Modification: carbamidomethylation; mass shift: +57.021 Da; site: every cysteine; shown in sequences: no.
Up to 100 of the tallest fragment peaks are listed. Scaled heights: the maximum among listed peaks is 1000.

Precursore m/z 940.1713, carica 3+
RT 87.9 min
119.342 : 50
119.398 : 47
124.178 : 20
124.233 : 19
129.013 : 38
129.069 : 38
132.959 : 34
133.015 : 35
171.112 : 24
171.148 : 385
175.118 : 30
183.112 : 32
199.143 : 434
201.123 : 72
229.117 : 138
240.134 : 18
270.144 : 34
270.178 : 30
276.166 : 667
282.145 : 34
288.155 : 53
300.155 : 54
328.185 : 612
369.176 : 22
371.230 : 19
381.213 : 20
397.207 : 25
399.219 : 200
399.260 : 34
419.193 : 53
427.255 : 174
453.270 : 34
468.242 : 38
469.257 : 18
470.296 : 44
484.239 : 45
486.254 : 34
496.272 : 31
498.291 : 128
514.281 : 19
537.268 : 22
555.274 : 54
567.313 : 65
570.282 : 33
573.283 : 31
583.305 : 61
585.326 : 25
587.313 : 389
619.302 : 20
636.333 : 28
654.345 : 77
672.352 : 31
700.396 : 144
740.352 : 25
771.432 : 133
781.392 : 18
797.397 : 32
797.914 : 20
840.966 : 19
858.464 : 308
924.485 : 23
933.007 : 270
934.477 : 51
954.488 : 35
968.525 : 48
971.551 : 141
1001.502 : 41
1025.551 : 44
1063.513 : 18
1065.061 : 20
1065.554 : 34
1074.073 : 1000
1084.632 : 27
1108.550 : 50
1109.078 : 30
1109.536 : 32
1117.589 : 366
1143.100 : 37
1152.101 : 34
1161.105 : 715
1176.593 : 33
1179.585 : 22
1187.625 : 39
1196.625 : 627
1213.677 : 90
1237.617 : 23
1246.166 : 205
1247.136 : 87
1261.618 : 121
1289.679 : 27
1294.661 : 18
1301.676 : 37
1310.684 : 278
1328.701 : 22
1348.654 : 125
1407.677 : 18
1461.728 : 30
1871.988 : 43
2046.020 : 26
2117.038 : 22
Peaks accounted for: 171.112 is int(VA), 171.148 is a(2), 175.118 is y(1), 183.112 is int(LS-H2O), 199.143 is b(2), 201.123 is int(LS), 229.117 is int(VE), 276.166 is y(2), 282.145 is int(EVA-H2O), 300.155 is int(EVA), 328.185 is b(3), 399.260 is a(4), 427.255 is b(4), 470.296 is a(5), 498.291 is b(5), 567.313 is b(6)-H2O, 570.282 is y(5)-NH3, 585.326 is b(6), 587.313 is y(5), 654.345 is b(7)-H2O, 672.352 is b(7), 700.396 is y(6), 771.432 is y(7), 840.966 is y(15)++, 858.464 is y(8), 924.485 is b(18)++, 933.007 is y(17)++, 954.488 is b(10), 968.525 is y(18)++, 971.551 is y(9), 1025.551 is y(19)++, 1065.061 is y(20)-H2O++, 1065.554 is y(20)-NH3++, 1074.073 is y(20)++, 1084.632 is y(10), 1109.078 is y(21)-NH3++, 1117.589 is y(21)++, 1152.101 is y(22)-H2O++, 1161.105 is y(22)++, 1187.625 is y(23)-H2O++, 1196.625 is y(23)++, 1213.677 is y(11), 1246.166 is y(24)++, 1294.661 is b(13), 1301.676 is y(25)-H2O++, 1310.684 is y(25)++, 1328.701 is y(12)
Matches:
1) VVEVASSPNAPSRPVDELLSAIPVDTR (firm)
Theoretical neutral mass: 2817.4872 Da
Mass error: +1.7 ppm
Bonds covered: 21 of 26
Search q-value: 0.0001
Protein's organism: Marchantia polymorpha
Order not fixed by the main ion series: P11-S12, P14-V15, P23-D25

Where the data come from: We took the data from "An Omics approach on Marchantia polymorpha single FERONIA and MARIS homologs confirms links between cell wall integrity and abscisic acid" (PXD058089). The sample originates from Marchantia polymorpha. Conditions of this sample: run type: fraction series; material: thallus with rhizoids; pooled conditions: Tak-1, Tak-2, Mpfer-1, Mpmri-1; extract: strong cation exchange fractionation; fraction: SCX fraction 7. Digestion of the proteins employed trypsin. The instrument was Q Exactive Plus, and the fragmentation method was HCD.